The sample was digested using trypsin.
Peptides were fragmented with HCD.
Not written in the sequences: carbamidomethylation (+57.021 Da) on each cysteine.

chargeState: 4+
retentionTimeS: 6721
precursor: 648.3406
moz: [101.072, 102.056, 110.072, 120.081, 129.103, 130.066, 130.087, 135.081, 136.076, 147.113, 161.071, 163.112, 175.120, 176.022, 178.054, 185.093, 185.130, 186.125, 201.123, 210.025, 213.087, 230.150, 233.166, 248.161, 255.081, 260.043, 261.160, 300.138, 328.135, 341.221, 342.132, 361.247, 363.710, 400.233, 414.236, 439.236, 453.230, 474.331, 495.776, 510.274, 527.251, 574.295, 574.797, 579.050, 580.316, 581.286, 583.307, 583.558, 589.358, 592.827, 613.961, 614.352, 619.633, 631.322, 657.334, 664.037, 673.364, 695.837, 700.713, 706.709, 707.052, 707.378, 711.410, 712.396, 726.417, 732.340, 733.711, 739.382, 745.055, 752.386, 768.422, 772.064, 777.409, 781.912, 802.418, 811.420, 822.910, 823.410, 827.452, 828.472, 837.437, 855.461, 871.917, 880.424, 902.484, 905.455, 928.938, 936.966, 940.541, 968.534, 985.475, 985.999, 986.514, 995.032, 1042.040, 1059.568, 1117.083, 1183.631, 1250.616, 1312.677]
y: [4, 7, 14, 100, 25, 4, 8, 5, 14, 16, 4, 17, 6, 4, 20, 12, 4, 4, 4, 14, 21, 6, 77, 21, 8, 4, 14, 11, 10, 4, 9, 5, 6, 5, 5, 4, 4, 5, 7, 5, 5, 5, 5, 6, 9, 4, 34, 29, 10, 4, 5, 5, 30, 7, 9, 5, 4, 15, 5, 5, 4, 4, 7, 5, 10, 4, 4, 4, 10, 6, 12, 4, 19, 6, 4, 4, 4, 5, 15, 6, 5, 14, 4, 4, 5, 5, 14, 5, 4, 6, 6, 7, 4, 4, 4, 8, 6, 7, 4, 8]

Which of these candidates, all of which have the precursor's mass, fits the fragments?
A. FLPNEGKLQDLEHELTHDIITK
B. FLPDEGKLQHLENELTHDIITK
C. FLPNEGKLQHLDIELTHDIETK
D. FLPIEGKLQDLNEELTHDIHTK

FLPDEGKLQHLENELTHDIITK, labeled B. b and y ions matched in the spectrum: 16 for A, 22 for B, 10 for C and 6 for D.

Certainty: secure
What each peak is: y1 147.113, y2 248.161, y3 361.247, y4 474.331, y5 589.358, y6 726.417, y6^2 363.710, y7 827.452, y7^2 414.236, y8 940.541, y10 1183.631, y11 1312.677, y13^2 781.912, y15^2 902.484, y17^2 995.032, y18^2 1059.568, y18^3 706.709, y19^2 1117.083, y19^3 745.055, y20^3 777.409, b2 261.160, b10^2 583.307, y1-H2O 129.103, y1-NH3 130.087, y2-H2O 230.150, y14-NH3^2 837.437, b10-H2O^2 574.295, b10-NH3^2 574.797, b13-H2O^2 752.386, a2 233.166, internal PD-CO 185.093, internal GK 186.125, internal PD 213.087, internal PDE 342.132, internal PDEGK 527.251, Imm-Q 101.072, Imm-E 102.056, Imm-H 110.072, Imm-F 120.081